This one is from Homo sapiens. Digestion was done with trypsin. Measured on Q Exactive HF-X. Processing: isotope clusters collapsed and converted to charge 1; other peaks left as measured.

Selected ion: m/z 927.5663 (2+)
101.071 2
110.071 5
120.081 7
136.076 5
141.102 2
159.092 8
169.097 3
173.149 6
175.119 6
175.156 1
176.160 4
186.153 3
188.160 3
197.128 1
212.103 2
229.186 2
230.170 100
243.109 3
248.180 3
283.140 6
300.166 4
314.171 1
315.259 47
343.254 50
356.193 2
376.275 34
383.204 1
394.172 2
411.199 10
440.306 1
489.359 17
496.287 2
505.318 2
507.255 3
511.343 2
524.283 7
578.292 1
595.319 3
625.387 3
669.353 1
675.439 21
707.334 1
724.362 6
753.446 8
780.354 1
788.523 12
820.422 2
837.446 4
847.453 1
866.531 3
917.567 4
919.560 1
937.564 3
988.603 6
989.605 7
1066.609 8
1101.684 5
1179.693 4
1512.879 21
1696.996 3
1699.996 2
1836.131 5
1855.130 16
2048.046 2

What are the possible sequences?
1) [TMT6plex]-IPANQLAELWLK[TMT6plex] (prob. 0.99)

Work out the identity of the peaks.
101.071,imm Q
141.102,int PA-CO
159.092,imm W
169.097,int PA
230.170,tag ion
243.109,int NQ
283.140,int PAN
314.171,int LAE
315.259,a1
343.254,b1
356.193,int NQL
376.275,y1
411.199,int PANQ
440.306,b2
489.359,y2
511.343,b3
524.283,int PANQL
595.319,int PANQLA
625.387,b4
675.439,y3
753.446,b5
788.523,y4
866.531,b6
917.567,y5
919.560,b7-H2O
937.564,b7
988.603,y6
989.605,y6+i
1066.609,b8
1101.684,y7
1179.693,b9

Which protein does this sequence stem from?
Myoferlin (MYOF, Q9NZM1), residues 682 to 693.